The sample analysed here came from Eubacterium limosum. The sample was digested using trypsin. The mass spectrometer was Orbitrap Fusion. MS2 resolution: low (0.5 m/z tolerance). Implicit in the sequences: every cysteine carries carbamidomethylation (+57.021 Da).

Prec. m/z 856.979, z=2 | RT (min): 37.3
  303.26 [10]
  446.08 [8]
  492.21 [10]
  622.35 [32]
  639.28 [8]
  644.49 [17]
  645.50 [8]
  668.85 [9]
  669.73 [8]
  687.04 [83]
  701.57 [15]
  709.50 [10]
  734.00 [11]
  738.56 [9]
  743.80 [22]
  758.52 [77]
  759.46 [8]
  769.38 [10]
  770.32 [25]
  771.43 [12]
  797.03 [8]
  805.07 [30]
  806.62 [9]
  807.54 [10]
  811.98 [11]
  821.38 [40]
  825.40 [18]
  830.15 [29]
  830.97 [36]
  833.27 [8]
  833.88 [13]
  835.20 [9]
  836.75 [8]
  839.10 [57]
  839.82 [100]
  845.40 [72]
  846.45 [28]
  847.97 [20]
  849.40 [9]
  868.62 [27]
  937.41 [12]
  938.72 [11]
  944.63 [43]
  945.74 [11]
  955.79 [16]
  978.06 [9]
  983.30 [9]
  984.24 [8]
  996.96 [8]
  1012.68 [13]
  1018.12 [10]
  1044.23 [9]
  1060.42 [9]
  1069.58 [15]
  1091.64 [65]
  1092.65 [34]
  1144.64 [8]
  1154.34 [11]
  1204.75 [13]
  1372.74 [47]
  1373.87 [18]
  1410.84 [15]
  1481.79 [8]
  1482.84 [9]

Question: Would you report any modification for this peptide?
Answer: Negative.

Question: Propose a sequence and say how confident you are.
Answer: LNLPAIFVSGGPMLAGR, 99%

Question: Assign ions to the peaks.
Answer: 303.26 (y3), 492.21 (b5-NH3), 622.35 (b6), 644.49 (y6), 645.50 (y6 M+1), 687.04 (y14(2+)), 701.57 (y7), 743.80 (y15(2+)), 758.52 (y8), 759.46 (y8 M+1), 769.38 (b7), 845.40 (y9), 846.45 (y9 M+1), 847.97 (p-H2O(2+)), 868.62 (b8), 938.72 (b9-NH3), 944.63 (y10), 945.74 (y10 M+1), 955.79 (b9), 1012.68 (b10), 1069.58 (b11), 1091.64 (y11), 1092.65 (y11 M+1), 1204.75 (y12), 1372.74 (y14), 1373.87 (y14 M+1), 1410.84 (b14), 1481.79 (b15), 1482.84 (b15 M+1)

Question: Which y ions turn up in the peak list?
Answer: y3, y6, y7, y8, y9, y10, y11, y12, y14 and y15.

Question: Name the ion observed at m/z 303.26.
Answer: m/z 303.26: y3, the last 3 residues (AGR), charge 1+.

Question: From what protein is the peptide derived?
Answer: Dihydroxy-acid dehydratase (ilvD, A0ABT5USW9), residues 133 to 149.